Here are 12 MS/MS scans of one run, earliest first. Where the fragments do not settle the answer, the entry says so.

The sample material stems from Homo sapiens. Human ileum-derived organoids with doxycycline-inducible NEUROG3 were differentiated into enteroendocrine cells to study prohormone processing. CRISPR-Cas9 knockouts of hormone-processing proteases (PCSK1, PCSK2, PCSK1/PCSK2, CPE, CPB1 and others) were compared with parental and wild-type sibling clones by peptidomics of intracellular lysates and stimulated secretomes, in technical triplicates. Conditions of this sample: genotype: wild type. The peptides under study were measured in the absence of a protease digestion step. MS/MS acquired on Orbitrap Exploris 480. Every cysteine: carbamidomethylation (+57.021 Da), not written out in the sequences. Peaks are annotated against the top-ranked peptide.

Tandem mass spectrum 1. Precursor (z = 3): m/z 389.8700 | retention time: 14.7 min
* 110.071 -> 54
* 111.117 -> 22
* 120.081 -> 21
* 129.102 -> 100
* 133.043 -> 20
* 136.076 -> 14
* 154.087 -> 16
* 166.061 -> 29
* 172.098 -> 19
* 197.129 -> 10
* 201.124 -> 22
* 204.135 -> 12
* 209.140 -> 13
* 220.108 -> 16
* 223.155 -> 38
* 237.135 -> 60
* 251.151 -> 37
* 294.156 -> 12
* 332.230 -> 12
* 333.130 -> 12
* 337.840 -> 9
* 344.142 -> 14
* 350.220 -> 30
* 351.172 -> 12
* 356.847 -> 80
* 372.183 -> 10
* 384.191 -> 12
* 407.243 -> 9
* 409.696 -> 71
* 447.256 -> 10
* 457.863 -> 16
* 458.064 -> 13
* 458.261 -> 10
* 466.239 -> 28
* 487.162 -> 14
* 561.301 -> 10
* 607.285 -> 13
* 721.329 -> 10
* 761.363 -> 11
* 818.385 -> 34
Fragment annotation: -
What it could be: no reliable match

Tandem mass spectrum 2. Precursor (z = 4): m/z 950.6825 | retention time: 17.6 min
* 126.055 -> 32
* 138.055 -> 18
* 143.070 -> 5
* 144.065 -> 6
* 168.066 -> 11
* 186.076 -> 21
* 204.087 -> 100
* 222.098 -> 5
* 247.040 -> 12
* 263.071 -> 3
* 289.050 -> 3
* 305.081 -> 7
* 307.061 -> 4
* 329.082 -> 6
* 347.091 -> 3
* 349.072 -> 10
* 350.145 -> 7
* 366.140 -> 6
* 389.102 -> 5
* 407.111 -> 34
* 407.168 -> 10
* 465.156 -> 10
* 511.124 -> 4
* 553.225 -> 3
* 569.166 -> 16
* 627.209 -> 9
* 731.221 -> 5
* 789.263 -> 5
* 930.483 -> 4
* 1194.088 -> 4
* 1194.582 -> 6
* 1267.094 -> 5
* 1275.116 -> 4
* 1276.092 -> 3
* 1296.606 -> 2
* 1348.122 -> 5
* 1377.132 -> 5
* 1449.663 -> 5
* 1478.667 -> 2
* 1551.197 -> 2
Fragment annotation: -
What it could be: no confident match

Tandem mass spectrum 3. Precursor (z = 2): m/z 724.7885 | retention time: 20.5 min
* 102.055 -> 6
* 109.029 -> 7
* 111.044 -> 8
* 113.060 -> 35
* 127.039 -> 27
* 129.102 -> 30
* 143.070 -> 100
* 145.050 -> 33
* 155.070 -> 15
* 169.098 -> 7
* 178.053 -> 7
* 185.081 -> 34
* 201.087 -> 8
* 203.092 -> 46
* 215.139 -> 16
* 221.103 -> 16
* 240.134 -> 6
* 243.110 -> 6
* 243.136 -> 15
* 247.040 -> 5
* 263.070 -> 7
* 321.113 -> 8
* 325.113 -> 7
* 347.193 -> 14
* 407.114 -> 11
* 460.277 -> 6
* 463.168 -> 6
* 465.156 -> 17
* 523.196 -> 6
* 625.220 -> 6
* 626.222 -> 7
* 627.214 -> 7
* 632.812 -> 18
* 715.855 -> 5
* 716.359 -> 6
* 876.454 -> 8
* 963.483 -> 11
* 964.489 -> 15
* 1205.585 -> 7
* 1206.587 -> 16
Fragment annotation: -
What it could be: not identified

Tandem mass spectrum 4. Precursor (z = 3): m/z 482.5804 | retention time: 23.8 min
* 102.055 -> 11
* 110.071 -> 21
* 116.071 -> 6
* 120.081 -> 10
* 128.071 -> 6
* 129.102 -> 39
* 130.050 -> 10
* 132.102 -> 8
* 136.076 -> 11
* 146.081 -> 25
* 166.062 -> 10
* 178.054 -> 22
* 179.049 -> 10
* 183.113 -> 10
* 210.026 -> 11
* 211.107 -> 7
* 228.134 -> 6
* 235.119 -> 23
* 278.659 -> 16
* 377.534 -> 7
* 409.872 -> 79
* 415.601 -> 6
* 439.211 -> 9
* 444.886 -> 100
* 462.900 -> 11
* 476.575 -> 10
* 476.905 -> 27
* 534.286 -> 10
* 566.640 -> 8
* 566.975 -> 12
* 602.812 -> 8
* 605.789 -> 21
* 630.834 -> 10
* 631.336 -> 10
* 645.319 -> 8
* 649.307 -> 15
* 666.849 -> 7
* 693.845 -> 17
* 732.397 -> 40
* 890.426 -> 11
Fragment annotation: 132.10 = y1 +L | 890.43 = y8 | 645.32 = y11++ +GWR | 278.66 = b4++ | 605.79 = b10-NH3++ | 649.31 = b11-NH3++ | 476.58 = prec-H2O+++ | 476.91 = prec-NH3+++ | 102.06 = imm(E)
What it could be:
1) RGWRPSSREDSL 50%

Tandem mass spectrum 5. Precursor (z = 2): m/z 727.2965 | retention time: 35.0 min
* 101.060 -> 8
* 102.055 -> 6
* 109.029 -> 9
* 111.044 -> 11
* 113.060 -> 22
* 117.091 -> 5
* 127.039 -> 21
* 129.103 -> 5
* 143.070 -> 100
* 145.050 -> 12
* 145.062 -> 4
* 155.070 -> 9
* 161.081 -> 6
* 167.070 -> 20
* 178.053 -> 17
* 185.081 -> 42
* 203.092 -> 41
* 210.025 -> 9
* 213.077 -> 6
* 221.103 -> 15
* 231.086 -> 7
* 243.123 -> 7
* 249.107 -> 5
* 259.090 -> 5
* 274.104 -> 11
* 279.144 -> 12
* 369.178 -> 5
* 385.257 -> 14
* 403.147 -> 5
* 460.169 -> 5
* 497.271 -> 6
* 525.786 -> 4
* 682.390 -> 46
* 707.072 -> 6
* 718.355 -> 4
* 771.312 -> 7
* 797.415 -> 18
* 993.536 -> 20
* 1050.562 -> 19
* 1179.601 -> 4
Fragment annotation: -
What it could be: none found

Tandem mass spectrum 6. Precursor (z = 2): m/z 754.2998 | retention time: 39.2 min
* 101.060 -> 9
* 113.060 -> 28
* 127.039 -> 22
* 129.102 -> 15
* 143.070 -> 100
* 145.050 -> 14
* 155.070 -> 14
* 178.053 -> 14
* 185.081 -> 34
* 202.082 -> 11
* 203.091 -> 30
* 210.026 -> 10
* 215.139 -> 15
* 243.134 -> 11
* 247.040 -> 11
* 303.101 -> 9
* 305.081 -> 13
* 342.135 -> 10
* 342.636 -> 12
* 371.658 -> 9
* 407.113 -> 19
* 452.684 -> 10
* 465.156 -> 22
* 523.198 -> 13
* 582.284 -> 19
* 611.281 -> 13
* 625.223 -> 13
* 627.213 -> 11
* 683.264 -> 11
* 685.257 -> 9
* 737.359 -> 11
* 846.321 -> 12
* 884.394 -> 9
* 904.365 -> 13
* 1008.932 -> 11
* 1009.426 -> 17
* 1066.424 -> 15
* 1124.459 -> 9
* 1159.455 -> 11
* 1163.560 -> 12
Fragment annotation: 611.28 = y5 | 884.39 = y7 +CL | 1159.46 = y9 +DC | 202.08 = b2 +SN
What it could be:
1) SNFDCCLGYTDR 85%
Precursor error: -1.1 ppm

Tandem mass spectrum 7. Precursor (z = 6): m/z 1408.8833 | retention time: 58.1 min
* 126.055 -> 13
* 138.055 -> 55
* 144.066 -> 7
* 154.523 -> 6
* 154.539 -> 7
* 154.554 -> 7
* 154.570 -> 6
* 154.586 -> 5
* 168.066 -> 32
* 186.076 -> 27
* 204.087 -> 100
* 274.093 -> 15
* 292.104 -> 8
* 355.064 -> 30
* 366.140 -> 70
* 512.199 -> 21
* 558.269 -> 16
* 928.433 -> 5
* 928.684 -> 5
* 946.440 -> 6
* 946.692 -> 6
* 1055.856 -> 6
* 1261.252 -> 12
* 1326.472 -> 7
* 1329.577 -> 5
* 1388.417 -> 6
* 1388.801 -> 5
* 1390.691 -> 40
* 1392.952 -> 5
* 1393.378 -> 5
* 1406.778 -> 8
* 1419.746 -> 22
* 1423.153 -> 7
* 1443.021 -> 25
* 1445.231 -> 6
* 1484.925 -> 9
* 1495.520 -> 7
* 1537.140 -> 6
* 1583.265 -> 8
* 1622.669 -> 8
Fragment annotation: -
What it could be: no peptide assigned

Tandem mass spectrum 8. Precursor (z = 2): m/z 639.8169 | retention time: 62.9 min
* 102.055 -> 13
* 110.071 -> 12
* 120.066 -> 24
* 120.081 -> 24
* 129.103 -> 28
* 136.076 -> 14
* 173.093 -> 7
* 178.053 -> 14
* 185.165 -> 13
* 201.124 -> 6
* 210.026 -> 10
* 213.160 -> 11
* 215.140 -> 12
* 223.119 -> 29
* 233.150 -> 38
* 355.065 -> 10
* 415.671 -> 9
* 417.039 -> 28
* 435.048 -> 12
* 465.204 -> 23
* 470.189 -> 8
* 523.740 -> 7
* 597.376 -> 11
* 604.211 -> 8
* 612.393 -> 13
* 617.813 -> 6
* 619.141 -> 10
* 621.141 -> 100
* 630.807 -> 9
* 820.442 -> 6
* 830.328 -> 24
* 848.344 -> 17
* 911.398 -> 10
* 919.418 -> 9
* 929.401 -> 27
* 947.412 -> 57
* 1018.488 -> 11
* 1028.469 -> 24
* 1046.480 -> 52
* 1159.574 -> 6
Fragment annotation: 120.07 = y1 +T | 233.15 = y2 +I | 470.19 = b4 | 848.34 = b8 | 947.41 = b9 +V | 1046.48 = b10 +V | 523.74 = b10++ | 1159.57 = b11 +I | 102.06 = y1-H2O | 215.14 = y2-H2O | 830.33 = b8-H2O | 415.67 = b8-H2O++ | 929.40 = b9-H2O | 465.20 = b9-H2O++ | 1028.47 = b10-H2O | 919.42 = a9 | 1018.49 = a10 | 630.81 = prec-H2O++ | 185.17 = internal VI-CO | 213.16 = internal VI | 120.08 = imm(F)
What it could be:
1) (pyro)-QDKDGSFSVVIT 90%
Precursor error: +4.1 ppm

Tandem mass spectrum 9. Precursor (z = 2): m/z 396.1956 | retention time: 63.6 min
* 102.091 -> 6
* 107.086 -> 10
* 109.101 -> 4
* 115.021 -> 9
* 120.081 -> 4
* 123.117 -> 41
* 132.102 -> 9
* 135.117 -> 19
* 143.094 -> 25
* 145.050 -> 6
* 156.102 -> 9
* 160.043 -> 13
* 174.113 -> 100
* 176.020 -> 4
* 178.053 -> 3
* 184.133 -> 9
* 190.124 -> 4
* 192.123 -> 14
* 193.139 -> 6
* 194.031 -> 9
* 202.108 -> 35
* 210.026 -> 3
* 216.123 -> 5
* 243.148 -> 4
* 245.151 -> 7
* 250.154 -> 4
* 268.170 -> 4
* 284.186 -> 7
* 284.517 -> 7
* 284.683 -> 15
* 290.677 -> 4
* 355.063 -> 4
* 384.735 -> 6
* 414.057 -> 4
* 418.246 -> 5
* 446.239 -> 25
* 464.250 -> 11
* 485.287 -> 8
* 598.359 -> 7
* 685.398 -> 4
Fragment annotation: -
What it could be: unknown

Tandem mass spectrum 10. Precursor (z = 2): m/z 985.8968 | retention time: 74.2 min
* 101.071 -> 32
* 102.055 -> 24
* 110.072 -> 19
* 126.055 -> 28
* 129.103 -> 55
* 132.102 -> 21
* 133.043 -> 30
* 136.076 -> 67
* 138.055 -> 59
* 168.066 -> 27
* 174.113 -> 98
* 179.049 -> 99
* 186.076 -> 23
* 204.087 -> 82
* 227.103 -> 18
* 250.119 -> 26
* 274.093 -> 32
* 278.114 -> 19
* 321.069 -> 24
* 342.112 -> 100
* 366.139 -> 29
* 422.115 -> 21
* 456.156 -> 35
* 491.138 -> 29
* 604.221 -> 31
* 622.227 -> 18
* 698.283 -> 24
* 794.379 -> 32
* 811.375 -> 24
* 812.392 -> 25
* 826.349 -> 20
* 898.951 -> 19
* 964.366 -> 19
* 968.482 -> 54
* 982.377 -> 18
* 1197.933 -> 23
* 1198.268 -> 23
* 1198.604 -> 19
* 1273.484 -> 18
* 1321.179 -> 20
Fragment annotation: 179.05 = y1 +C | 342.11 = y2 +Y | 456.16 = y3 +N | 698.28 = y5 +LE | 826.35 = y6 +Q | 321.07 = b2 +CC | 422.12 = b3 +T | 622.23 = b5 +SI | 982.38 = b8 +CSL | 1273.48 = b10 +YQ | 491.14 = b4-H2O | 604.22 = b5-H2O | 964.37 = b8-H2O | 133.04 = a1 | 101.07 = imm(Q) | 102.06 = imm(E) | 136.08 = imm(Y)
What it could be:
1) CCTSICSLYQLENYC 99%
Precursor error: +5.7 ppm

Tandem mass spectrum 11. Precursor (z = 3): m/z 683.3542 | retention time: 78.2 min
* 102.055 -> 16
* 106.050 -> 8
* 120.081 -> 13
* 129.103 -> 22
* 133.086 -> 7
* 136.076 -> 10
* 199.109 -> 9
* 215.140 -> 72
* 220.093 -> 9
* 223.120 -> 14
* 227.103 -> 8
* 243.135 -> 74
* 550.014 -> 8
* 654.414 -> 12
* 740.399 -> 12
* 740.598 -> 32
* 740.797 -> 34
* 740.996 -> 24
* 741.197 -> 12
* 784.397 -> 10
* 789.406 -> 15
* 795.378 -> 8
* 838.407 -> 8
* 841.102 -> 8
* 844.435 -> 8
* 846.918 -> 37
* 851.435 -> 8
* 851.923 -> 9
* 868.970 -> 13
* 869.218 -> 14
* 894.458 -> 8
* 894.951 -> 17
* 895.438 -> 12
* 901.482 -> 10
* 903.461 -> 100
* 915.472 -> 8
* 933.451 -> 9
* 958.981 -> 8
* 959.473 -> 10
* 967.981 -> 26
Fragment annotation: 106.05 = y1 +S | 220.09 = y2 +N | 789.41 = y14++ | 846.92 = y15++ +D | 903.46 = y16++ +I | 967.98 = y17++ +E | 243.14 = b2 +LE | 838.41 = y15-NH3++ | 894.46 = y16-H2O++ | 894.95 = y16-NH3++ | 958.98 = y17-H2O++ | 959.47 = y17-NH3++ | 215.14 = a2 | 102.06 = imm(E)
What it could be:
1) LEIDLDSMRNLKASLENS 90%
Precursor error: +7.4 ppm

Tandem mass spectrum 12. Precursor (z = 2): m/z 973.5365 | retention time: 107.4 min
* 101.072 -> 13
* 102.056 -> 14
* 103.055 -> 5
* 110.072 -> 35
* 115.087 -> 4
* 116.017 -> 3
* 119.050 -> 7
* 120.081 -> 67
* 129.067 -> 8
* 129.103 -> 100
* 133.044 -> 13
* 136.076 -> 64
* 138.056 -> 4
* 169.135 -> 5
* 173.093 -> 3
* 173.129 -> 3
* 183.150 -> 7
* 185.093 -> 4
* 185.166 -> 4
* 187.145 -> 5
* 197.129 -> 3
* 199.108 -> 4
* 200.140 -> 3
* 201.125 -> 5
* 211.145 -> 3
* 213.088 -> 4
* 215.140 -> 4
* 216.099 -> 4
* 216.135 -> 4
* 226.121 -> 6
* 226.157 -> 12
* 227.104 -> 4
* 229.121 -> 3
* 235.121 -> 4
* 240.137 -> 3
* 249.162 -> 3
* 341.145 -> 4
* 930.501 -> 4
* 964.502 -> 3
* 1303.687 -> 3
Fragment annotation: -
What it could be: not identified